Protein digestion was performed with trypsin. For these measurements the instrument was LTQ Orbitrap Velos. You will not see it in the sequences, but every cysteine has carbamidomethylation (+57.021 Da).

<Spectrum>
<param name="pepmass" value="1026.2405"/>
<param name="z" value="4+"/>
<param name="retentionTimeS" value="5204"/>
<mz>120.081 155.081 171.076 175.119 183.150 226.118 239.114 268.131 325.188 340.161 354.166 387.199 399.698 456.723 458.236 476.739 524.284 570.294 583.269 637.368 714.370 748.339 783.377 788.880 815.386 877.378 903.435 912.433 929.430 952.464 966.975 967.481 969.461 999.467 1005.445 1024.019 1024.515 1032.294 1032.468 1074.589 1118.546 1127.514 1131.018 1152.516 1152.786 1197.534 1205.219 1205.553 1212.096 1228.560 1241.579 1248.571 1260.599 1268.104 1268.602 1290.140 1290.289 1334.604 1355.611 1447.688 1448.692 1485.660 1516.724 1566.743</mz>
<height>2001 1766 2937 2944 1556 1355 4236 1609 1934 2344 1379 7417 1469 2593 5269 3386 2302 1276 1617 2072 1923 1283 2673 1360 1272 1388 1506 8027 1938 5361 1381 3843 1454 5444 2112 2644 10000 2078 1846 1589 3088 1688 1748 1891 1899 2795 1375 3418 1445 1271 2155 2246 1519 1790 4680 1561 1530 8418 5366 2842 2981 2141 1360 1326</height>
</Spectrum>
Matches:
* THTIAINN(deam)ANTFQHQLGALGCSANPINNQSPGNWAPDR via the M+1 peak: strong
Modified residues: deamidation on N8; Formula: C174H266N56O58S; Matched intensity: 50%; Neutral mass: 4100.933 Da (M+1 peak); Residues the ladder does not order: T1-H2, I4-A5, N7-A18, G20-N24, P25-I26, G32-W34, P36-D37
Fragment assignments: 175.119 -> y1, 387.199 -> y3, 458.236 -> y4, 815.386 -> y7, 912.433 -> y8, 456.723 -> y8++, 999.467 -> y9, 1127.514 -> y10, 1241.579 -> y11, 1355.611 -> y12, 783.377 -> y14++, 239.114 -> b2, 340.161 -> b3, 524.284 -> b5, 637.368 -> b6, 967.481 -> b18++, 1024.019 -> b19++, 1268.602 -> b24++, 1260.599 -> y24-NH3++, 1516.724 -> y28-H2O++, 155.081 -> int PG, 325.188 -> int NPI, 120.081 -> imm(F), 1024.515 -> b19++ M+1